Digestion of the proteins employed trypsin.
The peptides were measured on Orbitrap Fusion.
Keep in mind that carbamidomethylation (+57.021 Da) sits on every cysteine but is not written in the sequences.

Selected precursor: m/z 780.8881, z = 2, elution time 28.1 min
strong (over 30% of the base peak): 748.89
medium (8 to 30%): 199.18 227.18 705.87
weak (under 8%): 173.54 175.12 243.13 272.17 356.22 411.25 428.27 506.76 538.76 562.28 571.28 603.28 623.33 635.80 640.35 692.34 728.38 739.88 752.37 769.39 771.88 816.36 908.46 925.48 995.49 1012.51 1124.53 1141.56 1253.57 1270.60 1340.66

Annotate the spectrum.
y1	175.12
a2	199.18
b2	227.18
y2	272.17
b3	356.22
y3-NH3	411.25
y3	428.27
y9-CH4SO(2+)	506.76
y9(2+)	538.76
y10-CH4SO(2+)	571.28
y10(2+)	603.28
y5-CH4SO	640.35
b7	728.38
prec-CH4SO(2+)	748.89
y6-CH4SO	769.39
prec-H2O(2+)	771.88
y6-NH3	816.36
y8-CH4SO	925.48
y9-CH4SO	1012.51
y10-CH4SO	1141.56
y11-CH4SO	1270.60

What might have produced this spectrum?
  LLEESGVEM[Oxidation]ERPR (firm)

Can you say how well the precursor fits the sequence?
Calculated m/z 780.8880 implies an error of +0.2 ppm.

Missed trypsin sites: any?
No missed cleavages.

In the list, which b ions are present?
b2, b3 and b7.